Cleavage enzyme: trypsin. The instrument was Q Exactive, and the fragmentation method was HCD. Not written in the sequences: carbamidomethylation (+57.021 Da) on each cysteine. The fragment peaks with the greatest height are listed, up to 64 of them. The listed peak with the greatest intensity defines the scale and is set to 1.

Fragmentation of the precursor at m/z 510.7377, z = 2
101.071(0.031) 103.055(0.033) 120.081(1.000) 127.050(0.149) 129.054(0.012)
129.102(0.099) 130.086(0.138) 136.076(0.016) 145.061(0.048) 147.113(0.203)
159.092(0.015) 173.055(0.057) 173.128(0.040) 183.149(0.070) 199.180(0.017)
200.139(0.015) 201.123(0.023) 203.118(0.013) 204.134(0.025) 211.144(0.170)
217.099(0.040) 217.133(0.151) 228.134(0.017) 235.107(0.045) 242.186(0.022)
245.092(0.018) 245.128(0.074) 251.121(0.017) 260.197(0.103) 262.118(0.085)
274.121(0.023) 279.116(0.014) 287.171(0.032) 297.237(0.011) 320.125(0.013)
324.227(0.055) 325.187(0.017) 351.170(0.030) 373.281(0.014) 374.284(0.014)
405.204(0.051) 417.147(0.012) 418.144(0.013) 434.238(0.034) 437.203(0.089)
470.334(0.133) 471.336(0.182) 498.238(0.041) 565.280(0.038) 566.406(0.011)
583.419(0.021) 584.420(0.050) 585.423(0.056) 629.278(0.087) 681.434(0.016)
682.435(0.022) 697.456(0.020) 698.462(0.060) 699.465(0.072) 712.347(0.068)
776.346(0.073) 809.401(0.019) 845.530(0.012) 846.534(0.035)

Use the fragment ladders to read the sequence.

Precursor m/z 510.7377, charge 2+, neutral mass 1019.461 Da.

Starting from water plus a proton (19.018), the y series reads from the C-terminus:
y1 147.113: +128.095 = K
y2 204.134: +57.021 = G
y3 351.170: +147.036 = M(+15.99)
y4 498.238: +147.068 = F
y5 629.278: +131.040 = M
y6 776.346: +147.068 = F
Taking the last y ion from MH+ leaves 244.12 = a gap, perhaps F + P, or L/I + M

What the steps support is [244.12 Da]FMFM[Oxidation]GK; they leave the rest open.

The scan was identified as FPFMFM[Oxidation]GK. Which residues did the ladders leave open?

FP weighs 244.121, for the gap of 244.12.
Calculated mass 1019.461 Da; observed 1019.461 Da.

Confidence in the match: confident
Ion assignments: {"147.11": "y(1)+", "204.13": "y(2)+", "351.17": "y(3)+", "498.24": "y(4)+", "629.28": "y(5)+", "776.35": "y(6)+", "437.20": "y(7)++", "245.13": "b(2)+", "129.10": "y(1)-H2O+", "130.09": "y(1)-NH3+", "287.17": "y(3)-CH4SO+", "434.24": "y(4)-CH4SO+", "565.28": "y(5)-CH4SO+", "712.35": "y(6)-CH4SO+", "809.40": "y(7)-CH4SO+", "405.20": "y(7)-CH4SO++", "217.13": "a(2)+", "251.12": "int FM-CO", "279.12": "int FM", "120.08": "F immonium"}